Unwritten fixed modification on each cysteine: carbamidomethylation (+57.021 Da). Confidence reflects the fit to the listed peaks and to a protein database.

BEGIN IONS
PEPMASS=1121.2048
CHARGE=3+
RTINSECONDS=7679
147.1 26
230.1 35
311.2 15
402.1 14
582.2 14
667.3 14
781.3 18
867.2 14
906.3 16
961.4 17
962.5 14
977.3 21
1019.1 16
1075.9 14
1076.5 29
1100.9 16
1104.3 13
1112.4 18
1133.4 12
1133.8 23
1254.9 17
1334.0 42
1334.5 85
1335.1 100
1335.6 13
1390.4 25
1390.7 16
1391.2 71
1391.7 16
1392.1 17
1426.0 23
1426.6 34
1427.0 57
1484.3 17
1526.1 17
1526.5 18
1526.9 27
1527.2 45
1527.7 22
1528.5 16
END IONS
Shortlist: {"YM(+15.99)SLAICELDNDRPGLGPGPLVAAACSDGAVR": 0.90}
Modified residues: oxidation on M2
Calculated monoisotopic mass: 3360.5901 Da
Mass error: +0.7 ppm
Cleavages seen: 10 of 31
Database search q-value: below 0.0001
Organism: Mus musculus
Precursor neutral mass: 3360.593 Da
Interpreted peaks:
| m/z | ion |
|---|---|
| 311.2 | b(2) |
| 402.1 | y(4) |
| 582.2 | b(5) |
| 667.3 | a(6) |
| 906.3 | y(9) |
| 961.4 | b(17)^2 or y(20)^2 |
| 977.3 | y(10) |
| 1075.9 | y(22)^2 |
| 1076.5 | y(11) |
| 1133.4 | y(23)^2 |
| 1334.5 | y(26)^2 |
| 1391.2 | y(27)^2 |
| 1426.6 | y(28)^2 |
| 1526.5 | y(30)^2 |

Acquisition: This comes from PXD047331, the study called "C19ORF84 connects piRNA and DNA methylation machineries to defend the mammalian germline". Biological source: Mus musculus. Enzyme: trypsin. The instrument was Orbitrap Fusion Lumos, and the fragmentation method was HCD. The fragment scans are low resolution (about ±0.5 m/z).